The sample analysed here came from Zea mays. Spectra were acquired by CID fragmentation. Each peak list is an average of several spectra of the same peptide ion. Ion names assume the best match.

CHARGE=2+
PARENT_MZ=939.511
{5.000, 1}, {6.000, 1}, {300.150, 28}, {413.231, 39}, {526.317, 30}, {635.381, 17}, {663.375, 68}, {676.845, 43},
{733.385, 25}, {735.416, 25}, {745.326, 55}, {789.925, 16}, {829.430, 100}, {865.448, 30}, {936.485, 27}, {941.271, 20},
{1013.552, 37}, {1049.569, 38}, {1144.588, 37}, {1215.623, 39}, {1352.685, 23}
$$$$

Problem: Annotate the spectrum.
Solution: 829.43 y7, 1013.55 y9, 1144.59 y10, 1215.62 y11, 1352.69 y12, 676.85 y12²⁺, 733.39 y13²⁺, 789.93 y14²⁺, 300.15 b3, 413.23 b4, 526.32 b5, 663.38 b6, 865.45 b8, 936.49 b9, 1049.57 b10, 635.38 a6

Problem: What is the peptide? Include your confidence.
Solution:
* AVEILHAMAIPIELSDR - almost certain